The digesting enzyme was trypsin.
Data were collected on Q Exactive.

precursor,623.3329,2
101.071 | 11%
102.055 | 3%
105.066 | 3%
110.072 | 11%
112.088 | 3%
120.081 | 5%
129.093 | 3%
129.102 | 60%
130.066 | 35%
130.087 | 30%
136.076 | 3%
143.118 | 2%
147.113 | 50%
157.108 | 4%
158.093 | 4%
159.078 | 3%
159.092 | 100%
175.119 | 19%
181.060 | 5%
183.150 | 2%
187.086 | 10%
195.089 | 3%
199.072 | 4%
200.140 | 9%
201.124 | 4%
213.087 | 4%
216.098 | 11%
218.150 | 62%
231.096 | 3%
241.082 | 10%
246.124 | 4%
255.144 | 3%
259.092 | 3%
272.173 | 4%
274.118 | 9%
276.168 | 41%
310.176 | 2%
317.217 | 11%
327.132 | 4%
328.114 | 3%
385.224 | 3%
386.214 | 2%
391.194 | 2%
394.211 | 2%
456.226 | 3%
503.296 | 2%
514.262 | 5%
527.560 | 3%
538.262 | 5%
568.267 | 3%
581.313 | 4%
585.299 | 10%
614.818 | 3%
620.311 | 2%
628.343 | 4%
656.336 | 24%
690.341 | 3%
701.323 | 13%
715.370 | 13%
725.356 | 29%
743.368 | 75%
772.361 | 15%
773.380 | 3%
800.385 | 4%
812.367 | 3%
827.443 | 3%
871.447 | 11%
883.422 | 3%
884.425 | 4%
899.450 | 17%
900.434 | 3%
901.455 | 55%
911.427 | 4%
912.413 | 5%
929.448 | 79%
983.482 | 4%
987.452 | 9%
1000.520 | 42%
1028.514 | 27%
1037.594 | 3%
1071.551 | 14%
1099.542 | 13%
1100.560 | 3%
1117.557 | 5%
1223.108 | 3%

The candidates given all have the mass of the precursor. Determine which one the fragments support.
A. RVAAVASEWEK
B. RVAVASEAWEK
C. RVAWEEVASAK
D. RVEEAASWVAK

Selected: D, RVEEAASWVAK. b and y ions matched: 2 for A, 2 for B, 4 for C and 10 for D.

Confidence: 0.99
Peak labels: 159.09 (imm W); 929.45 (b(8)); 743.37 (b(7)); 218.15 (y(2)); 129.10 (y(1)-H2O); 901.46 (a(8)); 147.11 (y(1)); 1000.52 (a(9)); 130.09 (y(1)-NH3); 725.36 (b(7)-H2O); 1028.51 (b(9)); 656.34 (b(6)); 1071.55 (y(10)-H2O); 715.37 (y(7)-NH3); 317.22 (y(3)); 585.30 (b(5)); 241.08 (internal EE-H2O); 274.12 (internal SW); 200.14 (y(2)-H2O); 514.26 (b(4)); 912.41 (b(8)-NH3); 201.12 (y(2)-NH3); 246.12 (internal SW-CO); 628.34 (a(6)); 456.23 (b(8)-H2O^2); 112.09 (imm R-NH3); 259.09 (internal EE); 159.08 (internal AS); 614.82 (p-NH3^2); 231.10 (internal EE-CO); 568.27 (b(5)-NH3); 102.06 (imm E); 503.30 (y(4))